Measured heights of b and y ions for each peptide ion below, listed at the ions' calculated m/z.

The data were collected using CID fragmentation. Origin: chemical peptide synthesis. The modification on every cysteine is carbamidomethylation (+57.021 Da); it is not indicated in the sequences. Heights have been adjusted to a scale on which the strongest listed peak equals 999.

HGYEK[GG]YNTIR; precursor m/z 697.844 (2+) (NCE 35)
195.088	20	b_2
288.203	40	y_2
358.151	140	b_3
389.251	230	y_3
446.701	30	b_6++
454.751	80	y_6++
487.194	320	b_4
503.294	480	y_4
519.272	60	y_7++
600.804	190	y_8++
610.788	10	b_9++
629.315	599	y_9++
666.357	919	y_5
729.331	220	b_5
892.395	210	b_6
908.495	699	y_6
1006.438	90	b_7
1037.537	759	y_7
1107.485	40	b_8
1200.601	999	y_8
1220.569	170	b_9
1257.622	909	y_9

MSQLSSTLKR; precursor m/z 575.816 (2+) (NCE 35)
175.119	50	y_1
219.080	20	b_2
303.214	40	y_2
346.208	10	y_6++
347.138	150	b_3
402.751	30	y_7++
416.298	70	y_3
460.222	130	b_4
466.780	240	y_8++
510.296	529	y_9++
517.346	110	y_4
547.254	40	b_5
604.378	300	y_5
691.410	999	y_6
804.494	539	y_7
848.418	30	b_8
932.552	100	y_8
976.513	10	b_9
1019.584	80	y_9

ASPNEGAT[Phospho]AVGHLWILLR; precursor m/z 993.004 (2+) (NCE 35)
288.203	30	y_2
370.172	10	b_4
401.287	180	y_3
499.215	60	b_5
514.371	150	y_4
556.236	20	b_6
589.364	20	y_10++
627.273	20	b_7
679.871	10	y_11++
700.450	370	y_5
715.389	20	y_12++
736.322	20	b_14++
743.900	170	y_13++
792.864	40	b_15++
808.287	50	b_8
813.535	210	y_6
849.406	60	b_16++
865.443	999	y_15++
879.324	20	b_9
905.948	140	b_17++
913.969	430	y_16++
950.593	190	y_7
957.485	50	y_17++
978.393	60	b_10
1007.615	809	y_8
1035.414	20	b_11
1106.683	270	y_9
1172.473	80	b_12
1177.720	240	y_10
1285.557	110	b_13
1358.734	90	y_11
1429.772	30	y_12
1471.637	50	b_14
1486.793	100	y_13
1584.721	70	b_15
1697.805	20	b_16
1729.879	10	y_15
1810.889	50	b_17

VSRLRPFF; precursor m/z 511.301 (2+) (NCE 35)
166.086	204	y_1
187.108	114	b_2
306.701	182	b_5++
313.155	114	y_2
343.209	114	b_3
355.227	114	b_6++
410.207	318	y_3
418.250	136	y_6++
428.761	999	b_7++
456.293	68	b_4
461.767	136	y_7++
566.309	114	y_4
612.394	182	b_5
679.393	295	y_5
709.447	23	b_6
835.494	409	y_6
856.515	318	b_7

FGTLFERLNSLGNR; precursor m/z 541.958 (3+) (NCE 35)
205.097	44	b_2
306.145	88	b_3
346.183	191	y_3
419.229	59	b_4
459.267	88	y_4
465.267	103	y_8++
482.766	15	b_8++
546.299	88	y_5
566.297	44	b_5
583.304	44	b_10++
603.323	999	y_10++
639.846	29	b_11++
659.865	338	y_11++
660.342	397	y_6
710.389	382	y_12++
738.900	206	y_13++
773.426	15	y_7

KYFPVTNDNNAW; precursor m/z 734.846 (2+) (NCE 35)
276.134	50	y_2
292.166	30	b_2
439.234	400	b_3
504.220	10	y_4
536.287	20	b_4
540.261	20	b_9++
597.283	80	b_10++
619.247	200	y_5
632.801	999	b_11++
635.355	440	b_5
834.338	330	y_7
850.446	70	b_7
933.406	10	y_8
965.473	40	b_8
1030.459	619	y_9
1079.516	30	b_9
1177.527	70	y_10
1193.559	110	b_10
1264.596	340	b_11

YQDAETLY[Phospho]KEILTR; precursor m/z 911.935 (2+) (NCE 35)
276.167	60	y_2
292.129	40	b_2
389.251	210	y_3
407.156	80	b_3
478.193	50	b_4
502.335	260	y_4
558.297	30	y_8++
596.750	30	b_9++
607.236	30	b_5
608.820	170	y_9++
631.377	200	y_5
661.271	20	b_10++
673.342	90	y_10++
708.284	90	b_6
708.860	659	y_11++
717.813	90	b_11++
759.472	290	y_6
766.374	999	y_12++
821.368	330	b_7
824.879	80	b_13++
830.403	90	y_13++
1002.502	470	y_7
1064.397	80	b_8
1115.586	270	y_8
1192.492	40	b_9
1216.634	569	y_9
1321.535	90	b_10
1345.676	130	y_10
1416.713	150	y_11
1434.619	230	b_11
1531.740	140	y_12
1547.703	80	b_12
1648.751	50	b_13
1659.799	20	y_13